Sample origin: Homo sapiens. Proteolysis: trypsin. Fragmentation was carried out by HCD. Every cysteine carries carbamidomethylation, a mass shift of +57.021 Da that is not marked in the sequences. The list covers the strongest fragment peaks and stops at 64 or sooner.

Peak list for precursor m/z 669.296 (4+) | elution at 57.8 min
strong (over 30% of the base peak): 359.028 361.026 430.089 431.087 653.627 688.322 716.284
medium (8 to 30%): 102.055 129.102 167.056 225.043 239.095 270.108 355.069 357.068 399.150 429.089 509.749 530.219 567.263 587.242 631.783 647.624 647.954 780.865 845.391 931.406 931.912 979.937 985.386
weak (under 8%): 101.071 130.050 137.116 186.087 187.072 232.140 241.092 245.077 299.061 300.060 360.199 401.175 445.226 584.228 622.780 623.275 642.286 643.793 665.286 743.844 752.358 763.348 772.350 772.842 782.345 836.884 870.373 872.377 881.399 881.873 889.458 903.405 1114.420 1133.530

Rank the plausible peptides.
REDEGEPGDEGQLEDEGSQEKQGR (99%)

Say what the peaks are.
101.071  imm(Q)
102.055  imm(E)
186.087  int(GQ)
187.072  int(EG)
232.140  y2
245.077  int(ED)
270.108  int(PGD)
360.199  y3
399.150  int(EPGD)
401.175  b3
445.226  y8++
509.749  y9++
530.219  b4
567.263  y10++
584.228  int(PGDEGQ)
587.242  b5
622.780  y11-H2O++
623.275  y11-NH3++
631.783  y11++
653.627  y18+++
688.322  y12++
716.284  b6
743.844  y13-NH3++
752.358  y13++
772.350  y14-NH3++
780.865  y14++
845.391  y15++
931.406  y17++
931.912  y17++ M+1
979.937  y18++
985.386  b9
1114.420  b10

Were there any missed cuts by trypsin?
2, on the C-terminal side of R1 and K21.

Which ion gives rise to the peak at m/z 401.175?
That peak, m/z 401.175, is b3: the first 3 residues (RED), charge 1+.

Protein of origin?
Transcription elongation factor A protein-like 3 (TCEAL3, Q969E4), residues 48 to 71.